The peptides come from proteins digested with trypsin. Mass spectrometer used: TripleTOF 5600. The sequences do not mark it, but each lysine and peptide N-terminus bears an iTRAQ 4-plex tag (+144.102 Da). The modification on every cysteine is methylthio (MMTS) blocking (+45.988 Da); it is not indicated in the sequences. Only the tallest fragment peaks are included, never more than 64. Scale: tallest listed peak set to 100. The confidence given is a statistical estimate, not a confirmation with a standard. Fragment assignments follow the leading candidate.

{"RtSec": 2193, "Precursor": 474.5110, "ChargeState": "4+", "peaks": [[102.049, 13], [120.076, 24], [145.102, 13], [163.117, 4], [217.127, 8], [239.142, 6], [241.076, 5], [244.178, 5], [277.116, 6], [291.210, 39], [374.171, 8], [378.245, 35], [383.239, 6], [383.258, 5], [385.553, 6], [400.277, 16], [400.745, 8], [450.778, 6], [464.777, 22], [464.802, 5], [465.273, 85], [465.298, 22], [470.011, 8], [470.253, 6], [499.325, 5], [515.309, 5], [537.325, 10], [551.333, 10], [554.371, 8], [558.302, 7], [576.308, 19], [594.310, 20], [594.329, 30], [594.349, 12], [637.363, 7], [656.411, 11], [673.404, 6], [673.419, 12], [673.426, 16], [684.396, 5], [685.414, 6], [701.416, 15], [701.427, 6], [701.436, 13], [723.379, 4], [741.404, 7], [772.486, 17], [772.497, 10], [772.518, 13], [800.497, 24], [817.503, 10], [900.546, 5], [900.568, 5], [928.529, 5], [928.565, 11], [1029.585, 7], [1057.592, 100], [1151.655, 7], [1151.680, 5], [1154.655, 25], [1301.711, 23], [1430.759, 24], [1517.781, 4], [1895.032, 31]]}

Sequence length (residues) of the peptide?
14 residues in total.

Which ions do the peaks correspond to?
291.210 → y1 +K
378.245 → y2 +S
465.273 → y3 +S
594.329 → y4 +E
741.404 → y5 +F
244.178 → b1 +V
400.277 → b2 +R
701.427 → b5 +PGF
800.497 → b6 +V
400.745 → b6^2
928.565 → b7 +Q
464.777 → b7^2
1057.592 → b8 +E
1154.655 → b9 +P
1301.711 → b10 +F
1430.759 → b11 +E
1517.781 → b12 +S
576.308 → y4-H2O
723.379 → y5-H2O
383.258 → b2-NH3
537.325 → b4-NH3
684.396 → b5-NH3
673.426 → a5
772.497 → a6
470.011 → precursor-H2O^4
470.253 → precursor-NH3^4
1895.032 → precursor
277.116 → FE internal
374.171 → EPF internal

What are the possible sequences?
1) VRPGFVQEPFESSK (confident)

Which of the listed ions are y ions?
y1, y2, y3, y4 and y5.